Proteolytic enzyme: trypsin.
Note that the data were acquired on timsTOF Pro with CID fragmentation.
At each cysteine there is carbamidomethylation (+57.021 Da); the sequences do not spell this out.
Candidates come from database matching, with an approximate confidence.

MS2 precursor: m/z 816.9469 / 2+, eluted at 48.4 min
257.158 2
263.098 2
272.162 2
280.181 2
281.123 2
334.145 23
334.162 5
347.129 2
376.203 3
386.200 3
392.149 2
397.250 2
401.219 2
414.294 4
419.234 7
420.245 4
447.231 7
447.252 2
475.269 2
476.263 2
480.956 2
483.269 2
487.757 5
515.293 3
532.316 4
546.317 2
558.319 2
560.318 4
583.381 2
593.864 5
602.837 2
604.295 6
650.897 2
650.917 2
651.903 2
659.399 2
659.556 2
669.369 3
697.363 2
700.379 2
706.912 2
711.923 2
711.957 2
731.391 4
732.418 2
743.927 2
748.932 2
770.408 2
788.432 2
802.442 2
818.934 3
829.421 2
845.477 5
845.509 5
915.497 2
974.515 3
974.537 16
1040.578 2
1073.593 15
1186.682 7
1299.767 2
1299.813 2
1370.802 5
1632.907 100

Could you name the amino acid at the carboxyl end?
That is lysine (K).

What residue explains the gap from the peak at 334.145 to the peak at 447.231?
Taking the difference yields 113.086, in agreement with leucine or isoleucine (L/I), residue mass 113.084.

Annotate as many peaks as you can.
604.295: y5 | 845.477: y7 +LK | 974.515: y8 +E | 487.757: y8²⁺ | 1073.593: y9 +V | 1186.682: y10 +L | 1299.767: y11 +L | 1370.802: y12 +A | 263.098: b2 +FD | 334.145: b3 +A | 447.231: b4 +L | 560.318: b5 +L | 788.432: b7 +VE | 515.293: b9²⁺ +LK | 386.200: y3-H2O | 770.408: b7-H2O | 419.234: a4 | 532.316: a5 | 1632.907: parent

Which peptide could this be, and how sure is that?
FDALLVELKEAEQK (confidence 99%)

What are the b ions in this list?
b2, b3, b4, b5, b7 and b9.

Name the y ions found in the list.
y5, y7, y8, y9, y10, y11 and y12.